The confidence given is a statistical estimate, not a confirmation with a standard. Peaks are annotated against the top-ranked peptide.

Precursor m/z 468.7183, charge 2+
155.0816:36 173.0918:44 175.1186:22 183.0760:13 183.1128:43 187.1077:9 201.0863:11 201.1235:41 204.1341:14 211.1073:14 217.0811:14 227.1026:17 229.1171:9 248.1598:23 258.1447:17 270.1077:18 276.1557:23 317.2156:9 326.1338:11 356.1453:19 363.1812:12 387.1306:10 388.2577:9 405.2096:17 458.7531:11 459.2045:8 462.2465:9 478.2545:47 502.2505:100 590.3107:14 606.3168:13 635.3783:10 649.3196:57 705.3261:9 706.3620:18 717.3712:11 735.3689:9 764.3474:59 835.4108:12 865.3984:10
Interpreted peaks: y2 at 276.1557, y4 at 502.2505, y5 at 649.3196, y6 at 764.3474, y7 at 865.3984, b2 at 173.0918, y2-H2O at 258.1447, b2-H2O at 155.0816, b3-H2O at 270.1077, int TD at 217.0811, int PE at 227.1026, int PEE at 356.1453
Plausible peptides:
#1 ATDFPEEK (prob. 99%)
Modifications: none; Calculated mass: 935.4236 Da; Error: -1.7 ppm; Backbone bonds with an ion: 5 of 7; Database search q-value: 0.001; Protein: Cell division protein FtsZ (ftsZ, O66809); Residues: 309-316; Protein's organism: Aquifex aeolicus; Observed mass: 935.422 Da; Specificity: one end was not made by the enzyme; Order taken from the database: P5-E6, E7-K8

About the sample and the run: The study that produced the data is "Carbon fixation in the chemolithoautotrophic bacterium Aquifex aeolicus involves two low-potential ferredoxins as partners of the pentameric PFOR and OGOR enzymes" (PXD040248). Sampled organism(s): Aquifex aeolicus. Proteins were proteolysed with trypsin. Instrument: Q Exactive; fragmentation: HCD.